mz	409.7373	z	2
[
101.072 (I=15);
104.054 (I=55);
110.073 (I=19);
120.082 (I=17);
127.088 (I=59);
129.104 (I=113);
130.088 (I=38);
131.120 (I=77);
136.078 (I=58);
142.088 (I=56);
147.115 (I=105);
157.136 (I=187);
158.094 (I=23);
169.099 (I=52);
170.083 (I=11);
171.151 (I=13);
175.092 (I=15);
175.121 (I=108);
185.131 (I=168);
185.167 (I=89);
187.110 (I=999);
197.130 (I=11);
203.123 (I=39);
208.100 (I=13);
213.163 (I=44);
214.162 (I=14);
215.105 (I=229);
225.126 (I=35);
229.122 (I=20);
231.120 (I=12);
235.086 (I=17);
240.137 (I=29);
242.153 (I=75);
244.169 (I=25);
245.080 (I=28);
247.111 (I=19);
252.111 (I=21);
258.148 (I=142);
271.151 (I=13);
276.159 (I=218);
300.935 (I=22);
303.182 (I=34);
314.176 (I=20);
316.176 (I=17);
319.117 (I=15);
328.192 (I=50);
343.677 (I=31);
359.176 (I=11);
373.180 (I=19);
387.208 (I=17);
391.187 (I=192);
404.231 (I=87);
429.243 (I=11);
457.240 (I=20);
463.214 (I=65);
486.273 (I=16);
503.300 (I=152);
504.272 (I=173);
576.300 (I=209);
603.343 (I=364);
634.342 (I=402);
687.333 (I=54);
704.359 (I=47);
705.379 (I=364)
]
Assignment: IAMVQTR (confidence 0.98)
Formula: C34H63N11O10S | Precursor mass error: +14.7 ppm | Bonds covered: 5 of 6 | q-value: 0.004 | Order not fixed by the main ion series: Q5-T6
Ion assignments:
[
101.072 (I=15) "imm(Q)";
104.054 (I=55) "imm(M)";
110.073 (I=19) "none";
120.082 (I=17) "none";
127.088 (I=59) "none";
129.104 (I=113) "none";
130.088 (I=38) "none";
131.120 (I=77) "none";
136.078 (I=58) "none";
142.088 (I=56) "none";
147.115 (I=105) "none";
157.136 (I=187) "a2";
158.094 (I=23) "y1-NH3";
169.099 (I=52) "none";
170.083 (I=11) "none";
171.151 (I=13) "none";
175.092 (I=15) "none";
175.121 (I=108) "y1";
185.131 (I=168) "b2";
185.167 (I=89) "none";
187.110 (I=999) "none";
197.130 (I=11) "none";
203.123 (I=39) "none";
208.100 (I=13) "none";
213.163 (I=44) "none";
214.162 (I=14) "none";
215.105 (I=229) "none";
225.126 (I=35) "none";
229.122 (I=20) "none";
231.120 (I=12) "none";
235.086 (I=17) "none";
240.137 (I=29) "none";
242.153 (I=75) "none";
244.169 (I=25) "none";
245.080 (I=28) "none";
247.111 (I=19) "none";
252.111 (I=21) "none";
258.148 (I=142) "none";
271.151 (I=13) "none";
276.159 (I=218) "none";
300.935 (I=22) "none";
303.182 (I=34) "none";
314.176 (I=20) "none";
316.176 (I=17) "b3";
319.117 (I=15) "none";
328.192 (I=50) "none";
343.677 (I=31) "none";
359.176 (I=11) "none";
373.180 (I=19) "none";
387.208 (I=17) "y3-NH3";
391.187 (I=192) "none";
404.231 (I=87) "y3";
429.243 (I=11) "none";
457.240 (I=20) "none";
463.214 (I=65) "none";
486.273 (I=16) "y4-NH3";
503.300 (I=152) "y4";
504.272 (I=173) "none";
576.300 (I=209) "none";
603.343 (I=364) "none";
634.342 (I=402) "y5";
687.333 (I=54) "none";
704.359 (I=47) "none";
705.379 (I=364) "y6"
]

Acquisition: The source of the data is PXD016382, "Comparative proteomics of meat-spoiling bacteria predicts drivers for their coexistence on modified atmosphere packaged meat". Sample details: material: bacterial cells; medium: meat simulation medium; time: exponential growth phase. The protease used was trypsin. Run on Q Exactive HF-X, fragmented with HCD.